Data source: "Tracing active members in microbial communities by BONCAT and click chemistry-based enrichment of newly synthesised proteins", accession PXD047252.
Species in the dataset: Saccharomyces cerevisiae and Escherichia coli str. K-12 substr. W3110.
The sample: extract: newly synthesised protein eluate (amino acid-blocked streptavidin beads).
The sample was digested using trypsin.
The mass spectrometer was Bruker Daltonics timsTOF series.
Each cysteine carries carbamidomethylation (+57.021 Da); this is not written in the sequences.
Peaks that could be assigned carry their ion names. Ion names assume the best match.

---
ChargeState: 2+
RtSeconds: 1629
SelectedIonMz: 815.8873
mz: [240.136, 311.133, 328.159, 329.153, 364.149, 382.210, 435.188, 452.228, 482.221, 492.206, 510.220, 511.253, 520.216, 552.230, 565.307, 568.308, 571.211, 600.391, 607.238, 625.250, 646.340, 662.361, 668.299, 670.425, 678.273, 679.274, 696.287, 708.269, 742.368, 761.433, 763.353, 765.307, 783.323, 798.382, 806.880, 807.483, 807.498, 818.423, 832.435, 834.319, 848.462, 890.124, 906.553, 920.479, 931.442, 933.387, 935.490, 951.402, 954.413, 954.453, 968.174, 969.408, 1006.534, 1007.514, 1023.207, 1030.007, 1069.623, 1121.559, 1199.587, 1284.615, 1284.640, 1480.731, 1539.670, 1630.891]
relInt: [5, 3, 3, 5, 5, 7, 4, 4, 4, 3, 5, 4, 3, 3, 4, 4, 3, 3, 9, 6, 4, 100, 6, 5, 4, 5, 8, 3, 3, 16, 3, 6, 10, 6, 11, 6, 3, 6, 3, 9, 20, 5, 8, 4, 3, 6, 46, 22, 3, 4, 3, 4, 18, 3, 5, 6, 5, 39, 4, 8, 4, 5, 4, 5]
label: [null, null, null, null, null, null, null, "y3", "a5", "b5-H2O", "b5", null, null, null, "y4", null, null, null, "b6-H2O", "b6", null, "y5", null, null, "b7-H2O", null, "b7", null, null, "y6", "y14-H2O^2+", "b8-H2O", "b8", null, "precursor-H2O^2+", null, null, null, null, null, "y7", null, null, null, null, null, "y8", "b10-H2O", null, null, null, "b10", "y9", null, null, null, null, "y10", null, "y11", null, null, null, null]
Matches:
1) SGTTYDASSVPLYNR (confident)
Chemical formula: C70H107N19O26
Monoisotopic mass: 1629.7635 Da
Bonds covered: 9 of 14
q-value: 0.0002
Precursor neutral mass: 1629.760 Da
Termini: one end was not made by the enzyme
Order not shown by the fragments: S1-T4, Y13-R15